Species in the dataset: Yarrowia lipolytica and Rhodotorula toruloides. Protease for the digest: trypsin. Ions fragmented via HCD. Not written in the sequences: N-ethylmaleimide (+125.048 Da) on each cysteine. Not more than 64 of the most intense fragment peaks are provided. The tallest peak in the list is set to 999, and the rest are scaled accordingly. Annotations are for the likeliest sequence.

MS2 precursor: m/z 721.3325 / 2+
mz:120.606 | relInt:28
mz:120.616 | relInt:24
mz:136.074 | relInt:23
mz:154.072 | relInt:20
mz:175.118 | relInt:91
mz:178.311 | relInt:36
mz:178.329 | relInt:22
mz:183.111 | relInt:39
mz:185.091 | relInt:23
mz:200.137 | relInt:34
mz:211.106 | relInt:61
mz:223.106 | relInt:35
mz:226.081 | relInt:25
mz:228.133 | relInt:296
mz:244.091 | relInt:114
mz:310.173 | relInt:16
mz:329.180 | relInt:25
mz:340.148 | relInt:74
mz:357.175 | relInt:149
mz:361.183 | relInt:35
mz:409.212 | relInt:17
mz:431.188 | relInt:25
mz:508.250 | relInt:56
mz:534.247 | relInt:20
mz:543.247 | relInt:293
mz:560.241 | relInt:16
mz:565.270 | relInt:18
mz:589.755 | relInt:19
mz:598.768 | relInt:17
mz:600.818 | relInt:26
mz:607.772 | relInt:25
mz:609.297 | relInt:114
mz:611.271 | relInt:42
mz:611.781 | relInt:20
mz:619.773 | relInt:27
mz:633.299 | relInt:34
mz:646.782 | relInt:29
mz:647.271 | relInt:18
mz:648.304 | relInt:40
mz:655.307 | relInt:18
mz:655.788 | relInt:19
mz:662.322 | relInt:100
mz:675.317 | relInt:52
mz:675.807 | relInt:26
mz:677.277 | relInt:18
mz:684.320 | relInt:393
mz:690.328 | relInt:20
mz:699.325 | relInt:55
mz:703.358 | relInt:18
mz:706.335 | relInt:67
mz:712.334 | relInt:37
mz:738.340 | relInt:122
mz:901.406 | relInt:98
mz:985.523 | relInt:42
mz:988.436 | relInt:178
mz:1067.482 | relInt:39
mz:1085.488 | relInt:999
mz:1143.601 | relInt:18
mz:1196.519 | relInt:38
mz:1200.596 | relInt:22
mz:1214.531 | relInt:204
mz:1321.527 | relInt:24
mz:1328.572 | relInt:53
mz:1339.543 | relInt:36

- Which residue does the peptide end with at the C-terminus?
  R, that is, arginine.

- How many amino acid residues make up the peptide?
  12 residues long.

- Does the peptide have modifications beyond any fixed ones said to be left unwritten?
  None.

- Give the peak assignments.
  175.12 y1 +R | 361.18 y3 +AD | 508.25 y4 +F | 609.30 y5 +T | 738.34 y6 +E | 901.41 y7 +Y | 988.44 y8 +S | 1085.49 y9 +P | 543.25 y9^2+ | 1214.53 y10 +E | 607.77 y10^2+ | 1328.57 y11 +N | 228.13 b2 +IN | 357.18 b3 +E | 1067.48 y9-18 | 534.25 y9-18^2+ | 1196.52 y10-18 | 598.77 y10-18^2+ | 655.79 y11-18^2+ | 211.11 b2-17 | 340.15 b3-17 | 200.14 a2 | 329.18 a3 | 185.09 internal PS | 226.08 internal NE-18 | 244.09 internal NE | 136.07 Y immonium

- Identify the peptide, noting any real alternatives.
  INEPSYETFADR (firm)

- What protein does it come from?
  Voltage gated chloride channel domain-containing protein (Rt10032_c04g1931, A0A511KER8, Rhodotorula toruloides), residues 221 to 232 (other genes whose proteins hold it: 2).

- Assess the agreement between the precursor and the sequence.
  Error -1.2 ppm vs. calculated m/z 721.3333.

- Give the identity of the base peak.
  m/z 1085.488 is assigned as y9, that is, the last 9 residues (PSYETFADR), charge 1+.

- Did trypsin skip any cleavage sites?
  No missed sites.